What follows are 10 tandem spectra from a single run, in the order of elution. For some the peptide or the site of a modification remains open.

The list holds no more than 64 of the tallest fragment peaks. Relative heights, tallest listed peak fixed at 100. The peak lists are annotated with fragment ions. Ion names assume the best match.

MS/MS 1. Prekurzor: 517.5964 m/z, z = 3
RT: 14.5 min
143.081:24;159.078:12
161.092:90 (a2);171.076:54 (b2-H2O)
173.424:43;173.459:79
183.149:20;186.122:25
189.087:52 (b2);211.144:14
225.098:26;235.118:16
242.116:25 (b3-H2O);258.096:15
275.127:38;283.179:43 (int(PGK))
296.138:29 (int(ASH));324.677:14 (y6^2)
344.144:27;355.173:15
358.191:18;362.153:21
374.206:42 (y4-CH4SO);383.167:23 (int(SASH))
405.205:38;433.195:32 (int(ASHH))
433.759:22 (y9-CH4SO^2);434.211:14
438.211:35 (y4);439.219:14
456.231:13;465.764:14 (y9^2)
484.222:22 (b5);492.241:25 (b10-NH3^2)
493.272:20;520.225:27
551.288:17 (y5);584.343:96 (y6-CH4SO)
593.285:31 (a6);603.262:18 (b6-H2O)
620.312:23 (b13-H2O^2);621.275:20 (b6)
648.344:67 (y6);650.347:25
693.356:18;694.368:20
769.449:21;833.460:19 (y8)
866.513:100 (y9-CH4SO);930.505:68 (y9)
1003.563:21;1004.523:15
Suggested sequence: TSASHHPGKPLSGM[Oxidation]K [high, 90%]

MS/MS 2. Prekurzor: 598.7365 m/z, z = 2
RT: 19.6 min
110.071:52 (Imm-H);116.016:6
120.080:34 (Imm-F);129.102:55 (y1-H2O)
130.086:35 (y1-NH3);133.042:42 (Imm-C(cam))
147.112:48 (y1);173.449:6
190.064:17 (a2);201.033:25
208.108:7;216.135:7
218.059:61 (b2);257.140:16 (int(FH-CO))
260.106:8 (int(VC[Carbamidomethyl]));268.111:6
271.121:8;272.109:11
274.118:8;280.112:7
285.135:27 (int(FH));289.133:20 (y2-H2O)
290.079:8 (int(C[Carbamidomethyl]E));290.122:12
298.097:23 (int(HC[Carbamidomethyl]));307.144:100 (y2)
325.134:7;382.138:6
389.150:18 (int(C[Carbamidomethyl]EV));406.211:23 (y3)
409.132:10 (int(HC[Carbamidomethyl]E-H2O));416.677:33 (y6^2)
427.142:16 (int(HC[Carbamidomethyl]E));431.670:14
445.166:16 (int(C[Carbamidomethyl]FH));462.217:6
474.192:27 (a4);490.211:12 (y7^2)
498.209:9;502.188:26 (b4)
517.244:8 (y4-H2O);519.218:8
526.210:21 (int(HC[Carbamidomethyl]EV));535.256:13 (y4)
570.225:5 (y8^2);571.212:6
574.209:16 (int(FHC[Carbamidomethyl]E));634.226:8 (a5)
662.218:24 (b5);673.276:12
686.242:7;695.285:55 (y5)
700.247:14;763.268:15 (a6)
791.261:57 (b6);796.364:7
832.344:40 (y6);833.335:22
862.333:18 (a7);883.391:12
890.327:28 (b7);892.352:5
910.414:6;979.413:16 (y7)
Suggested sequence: GC[Carbamidomethyl]FHC[Carbamidomethyl]EVC[Carbamidomethyl]K [very high, 99%]

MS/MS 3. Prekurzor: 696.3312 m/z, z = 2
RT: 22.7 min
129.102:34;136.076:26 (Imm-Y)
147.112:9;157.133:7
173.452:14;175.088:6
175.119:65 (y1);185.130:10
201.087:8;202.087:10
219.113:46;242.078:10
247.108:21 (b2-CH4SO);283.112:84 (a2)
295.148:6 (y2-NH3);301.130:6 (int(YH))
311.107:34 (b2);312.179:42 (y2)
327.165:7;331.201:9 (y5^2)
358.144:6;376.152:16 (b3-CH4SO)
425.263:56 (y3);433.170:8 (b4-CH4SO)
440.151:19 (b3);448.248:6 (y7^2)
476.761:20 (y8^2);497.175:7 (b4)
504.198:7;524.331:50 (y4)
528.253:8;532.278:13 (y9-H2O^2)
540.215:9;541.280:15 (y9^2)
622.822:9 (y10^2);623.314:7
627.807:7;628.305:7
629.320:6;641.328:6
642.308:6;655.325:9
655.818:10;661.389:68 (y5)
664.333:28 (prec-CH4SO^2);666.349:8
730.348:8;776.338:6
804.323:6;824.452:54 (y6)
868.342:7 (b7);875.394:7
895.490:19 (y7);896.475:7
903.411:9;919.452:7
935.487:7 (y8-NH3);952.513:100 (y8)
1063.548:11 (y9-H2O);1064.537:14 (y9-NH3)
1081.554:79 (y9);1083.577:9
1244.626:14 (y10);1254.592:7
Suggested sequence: M[Oxidation]YEGAYHVLHR [very high, 99%]

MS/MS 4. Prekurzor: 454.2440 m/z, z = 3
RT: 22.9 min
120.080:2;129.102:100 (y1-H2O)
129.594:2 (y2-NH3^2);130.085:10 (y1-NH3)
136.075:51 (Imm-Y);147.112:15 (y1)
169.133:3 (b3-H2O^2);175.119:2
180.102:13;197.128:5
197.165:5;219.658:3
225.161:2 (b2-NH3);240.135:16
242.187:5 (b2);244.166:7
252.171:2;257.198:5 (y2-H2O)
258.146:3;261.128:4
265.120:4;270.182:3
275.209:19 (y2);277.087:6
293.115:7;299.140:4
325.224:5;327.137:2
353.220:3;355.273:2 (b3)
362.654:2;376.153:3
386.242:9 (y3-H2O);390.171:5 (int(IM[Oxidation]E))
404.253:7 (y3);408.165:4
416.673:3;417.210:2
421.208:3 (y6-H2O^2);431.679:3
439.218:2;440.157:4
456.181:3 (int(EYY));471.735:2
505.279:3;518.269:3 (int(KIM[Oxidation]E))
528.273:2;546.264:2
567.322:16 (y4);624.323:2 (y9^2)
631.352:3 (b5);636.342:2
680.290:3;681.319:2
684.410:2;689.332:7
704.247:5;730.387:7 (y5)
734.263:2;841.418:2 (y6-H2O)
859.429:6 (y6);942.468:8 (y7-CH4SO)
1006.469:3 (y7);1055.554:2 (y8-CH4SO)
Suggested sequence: LKIM[Oxidation]EYYEKK [very high, 99%]

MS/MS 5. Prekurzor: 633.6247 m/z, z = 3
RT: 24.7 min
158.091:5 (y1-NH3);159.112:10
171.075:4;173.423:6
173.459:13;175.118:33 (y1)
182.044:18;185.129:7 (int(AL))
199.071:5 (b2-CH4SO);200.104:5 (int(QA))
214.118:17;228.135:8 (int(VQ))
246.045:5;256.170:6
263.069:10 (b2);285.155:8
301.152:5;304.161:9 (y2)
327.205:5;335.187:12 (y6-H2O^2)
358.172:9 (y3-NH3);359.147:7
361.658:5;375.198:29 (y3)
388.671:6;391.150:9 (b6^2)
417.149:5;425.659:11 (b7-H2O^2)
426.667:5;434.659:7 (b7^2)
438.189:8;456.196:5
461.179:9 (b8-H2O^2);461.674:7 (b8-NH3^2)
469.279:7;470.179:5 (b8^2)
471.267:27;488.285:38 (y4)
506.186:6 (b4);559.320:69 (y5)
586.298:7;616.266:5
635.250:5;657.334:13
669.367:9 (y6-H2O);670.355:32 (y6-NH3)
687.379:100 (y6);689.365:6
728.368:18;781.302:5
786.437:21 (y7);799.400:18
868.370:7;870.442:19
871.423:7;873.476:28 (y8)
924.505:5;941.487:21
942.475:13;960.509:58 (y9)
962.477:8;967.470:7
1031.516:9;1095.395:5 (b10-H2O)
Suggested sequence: DM[Oxidation]KDQM[Oxidation]SASSVQALAER [very high, 99%]

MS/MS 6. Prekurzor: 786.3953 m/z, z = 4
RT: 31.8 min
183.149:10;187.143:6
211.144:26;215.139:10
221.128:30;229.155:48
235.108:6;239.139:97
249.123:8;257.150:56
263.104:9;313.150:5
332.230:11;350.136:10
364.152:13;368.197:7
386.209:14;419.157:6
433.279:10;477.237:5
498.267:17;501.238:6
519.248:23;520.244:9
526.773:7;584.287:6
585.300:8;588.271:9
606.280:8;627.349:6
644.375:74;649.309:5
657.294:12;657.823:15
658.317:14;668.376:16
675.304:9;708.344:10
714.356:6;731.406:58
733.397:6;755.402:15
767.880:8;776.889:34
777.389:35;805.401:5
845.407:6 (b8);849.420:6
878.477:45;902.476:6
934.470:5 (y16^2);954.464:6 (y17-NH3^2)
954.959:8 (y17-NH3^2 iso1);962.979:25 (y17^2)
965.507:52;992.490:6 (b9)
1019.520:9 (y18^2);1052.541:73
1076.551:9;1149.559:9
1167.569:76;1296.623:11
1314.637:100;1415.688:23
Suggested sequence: EPYSGPTLFLLGGNSTYVQPSHHSEIRR [low, 60%]; alternatively anything else [low, 40%]

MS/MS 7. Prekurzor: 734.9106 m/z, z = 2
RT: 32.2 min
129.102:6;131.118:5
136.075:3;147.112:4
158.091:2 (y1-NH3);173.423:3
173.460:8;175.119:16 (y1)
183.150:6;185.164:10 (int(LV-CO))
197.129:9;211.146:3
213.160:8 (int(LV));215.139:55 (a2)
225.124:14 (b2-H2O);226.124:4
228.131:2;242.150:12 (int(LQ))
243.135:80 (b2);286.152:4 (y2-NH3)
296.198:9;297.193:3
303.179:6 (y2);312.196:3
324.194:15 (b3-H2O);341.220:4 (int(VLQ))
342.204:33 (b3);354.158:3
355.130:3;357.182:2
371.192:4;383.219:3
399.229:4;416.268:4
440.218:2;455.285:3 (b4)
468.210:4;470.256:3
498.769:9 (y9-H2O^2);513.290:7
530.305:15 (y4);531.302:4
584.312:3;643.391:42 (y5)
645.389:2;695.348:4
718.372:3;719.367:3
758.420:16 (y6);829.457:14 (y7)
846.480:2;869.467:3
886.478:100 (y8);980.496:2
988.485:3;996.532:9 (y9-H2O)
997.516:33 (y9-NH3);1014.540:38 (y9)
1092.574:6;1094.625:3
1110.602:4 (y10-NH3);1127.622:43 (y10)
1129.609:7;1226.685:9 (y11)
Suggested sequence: ELVLQGADINLQR [very high, 99%]

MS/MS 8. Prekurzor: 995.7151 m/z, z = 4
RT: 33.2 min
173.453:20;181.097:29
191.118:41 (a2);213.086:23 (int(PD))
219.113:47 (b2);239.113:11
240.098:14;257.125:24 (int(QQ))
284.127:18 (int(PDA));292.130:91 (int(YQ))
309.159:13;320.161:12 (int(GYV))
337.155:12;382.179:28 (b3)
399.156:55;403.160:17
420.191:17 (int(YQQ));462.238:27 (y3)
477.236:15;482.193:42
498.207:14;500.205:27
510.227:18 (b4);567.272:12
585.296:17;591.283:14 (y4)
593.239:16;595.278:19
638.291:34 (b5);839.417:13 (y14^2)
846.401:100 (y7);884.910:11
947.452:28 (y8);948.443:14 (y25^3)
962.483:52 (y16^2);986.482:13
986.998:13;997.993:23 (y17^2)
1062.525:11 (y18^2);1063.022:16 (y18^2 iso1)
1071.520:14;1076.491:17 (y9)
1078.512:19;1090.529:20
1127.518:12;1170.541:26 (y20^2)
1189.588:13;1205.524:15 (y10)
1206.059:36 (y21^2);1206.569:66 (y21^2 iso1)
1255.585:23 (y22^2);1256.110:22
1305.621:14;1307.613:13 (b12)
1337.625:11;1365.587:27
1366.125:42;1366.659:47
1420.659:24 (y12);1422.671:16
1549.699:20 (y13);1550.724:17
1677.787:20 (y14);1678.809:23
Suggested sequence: AFYQQPDADTIGYVASEEAFVKESKEETPGTEWEK [very high, 99%]

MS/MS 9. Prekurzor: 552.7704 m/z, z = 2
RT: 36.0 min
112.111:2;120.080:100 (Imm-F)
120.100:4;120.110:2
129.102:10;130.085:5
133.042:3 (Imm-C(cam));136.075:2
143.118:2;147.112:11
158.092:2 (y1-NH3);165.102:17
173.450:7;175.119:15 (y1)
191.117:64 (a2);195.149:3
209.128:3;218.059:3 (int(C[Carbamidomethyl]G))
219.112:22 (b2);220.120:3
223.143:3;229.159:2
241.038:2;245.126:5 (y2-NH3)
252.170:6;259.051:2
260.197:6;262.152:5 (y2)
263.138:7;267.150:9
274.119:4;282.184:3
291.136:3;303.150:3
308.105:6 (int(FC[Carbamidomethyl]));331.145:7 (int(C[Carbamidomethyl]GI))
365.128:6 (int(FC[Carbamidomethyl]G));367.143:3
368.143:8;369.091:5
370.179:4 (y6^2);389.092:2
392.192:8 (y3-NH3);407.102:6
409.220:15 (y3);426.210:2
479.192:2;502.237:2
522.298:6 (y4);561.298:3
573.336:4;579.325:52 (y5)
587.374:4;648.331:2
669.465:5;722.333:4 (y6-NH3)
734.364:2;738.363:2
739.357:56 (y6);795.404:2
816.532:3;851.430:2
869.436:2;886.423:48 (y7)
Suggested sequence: AFFC[Carbamidomethyl]GIFSR [very high, 99%]

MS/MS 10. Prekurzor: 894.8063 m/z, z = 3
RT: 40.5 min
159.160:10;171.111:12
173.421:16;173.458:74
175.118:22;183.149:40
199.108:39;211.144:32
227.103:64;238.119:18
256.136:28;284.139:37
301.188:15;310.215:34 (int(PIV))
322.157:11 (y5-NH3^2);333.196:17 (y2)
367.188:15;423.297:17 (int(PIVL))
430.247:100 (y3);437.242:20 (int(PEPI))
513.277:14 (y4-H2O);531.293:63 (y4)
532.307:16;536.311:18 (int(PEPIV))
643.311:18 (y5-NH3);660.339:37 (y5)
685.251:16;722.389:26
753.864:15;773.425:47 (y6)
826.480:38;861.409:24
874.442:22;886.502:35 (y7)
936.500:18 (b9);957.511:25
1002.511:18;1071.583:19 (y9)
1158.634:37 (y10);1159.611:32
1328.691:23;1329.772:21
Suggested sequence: GEPEPIVLTPGTYGLSNALLETPWK [high, 90%]

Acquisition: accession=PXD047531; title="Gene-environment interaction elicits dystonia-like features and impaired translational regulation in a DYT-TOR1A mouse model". The biological material was derived from Mus musculus. The study tests whether a peripheral nerve crush injury triggers dystonia-like movement in mice carrying the DYT-TOR1A knock-in mutation, compared with wild-type mice. Cortex, striatum and cerebellum from injured and naive animals were profiled by proteomics as part of a multi-omic analysis. Tissue lysed in RIPA buffer, acetone precipitated, reduced and alkylated, separated by SDS-PAGE, each lane cut into 15 slices and digested in-gel with trypsin; nanoLC-MS/MS on Orbitrap Fusion, 30 min C18 gradient, HCD, data-dependent label-free acquisition. Sample details: material: cerebral cortex; treatment: naive (no nerve injury); fraction: 5. Digested with trypsin. Data were collected with HCD fragmentation on Orbitrap Fusion.